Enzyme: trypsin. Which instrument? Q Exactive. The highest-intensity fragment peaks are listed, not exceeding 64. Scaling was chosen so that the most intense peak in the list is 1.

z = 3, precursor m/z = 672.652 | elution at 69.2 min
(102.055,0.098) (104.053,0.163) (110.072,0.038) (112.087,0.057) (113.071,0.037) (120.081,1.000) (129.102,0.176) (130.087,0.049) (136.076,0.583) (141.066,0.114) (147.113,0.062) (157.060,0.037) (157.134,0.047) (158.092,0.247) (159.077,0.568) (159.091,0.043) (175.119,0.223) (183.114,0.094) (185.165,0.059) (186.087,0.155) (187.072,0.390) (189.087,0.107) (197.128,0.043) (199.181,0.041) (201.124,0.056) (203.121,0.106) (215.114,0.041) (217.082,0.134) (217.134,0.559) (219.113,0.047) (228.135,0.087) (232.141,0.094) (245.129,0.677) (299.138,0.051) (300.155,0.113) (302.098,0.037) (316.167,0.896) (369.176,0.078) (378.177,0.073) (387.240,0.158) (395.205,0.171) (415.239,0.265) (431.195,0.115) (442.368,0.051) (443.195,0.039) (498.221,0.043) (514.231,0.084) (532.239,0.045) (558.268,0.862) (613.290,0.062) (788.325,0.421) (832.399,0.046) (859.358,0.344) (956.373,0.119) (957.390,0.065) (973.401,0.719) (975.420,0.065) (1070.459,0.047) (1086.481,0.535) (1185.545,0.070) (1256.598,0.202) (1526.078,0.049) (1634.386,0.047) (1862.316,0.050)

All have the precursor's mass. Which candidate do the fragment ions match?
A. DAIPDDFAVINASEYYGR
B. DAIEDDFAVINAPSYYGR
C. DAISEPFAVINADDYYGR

Candidate C, DAISEPFAVINADDYYGR. Matched b and y ion counts: 6 for A, 6 for B and 13 for C.

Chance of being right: 99%
Marked peaks: 175.119 y1 +R, 232.141 y2 +G, 395.205 y3 +Y, 558.268 y4 +Y, 788.325 y6 +DD, 859.358 y7 +A, 973.401 y8 +N, 1086.481 y9 +I, 1185.545 y10 +V, 1256.598 y11 +A, 187.072 b2 +DA, 300.155 b3 +I, 613.290 b6 +SEP, 158.092 y1-NH3, 215.114 y2-NH3, 378.177 y3-NH3, 956.373 y8-NH3, 369.176 b4-H2O, 498.221 b5-H2O, 159.077 a2, 183.114 internal IS-H2O, 186.087 internal NA, 189.087 internal SE-CO, 201.124 internal IS, 217.082 internal SE, 217.134 internal PF-CO, 219.113 internal FA, 228.135 internal IN, 245.129 internal PF, 302.098 internal ADD, 316.167 internal PFA, 102.055 imm. E, 112.087 imm. R-NH3, 120.081 imm. F, 136.076 imm. Y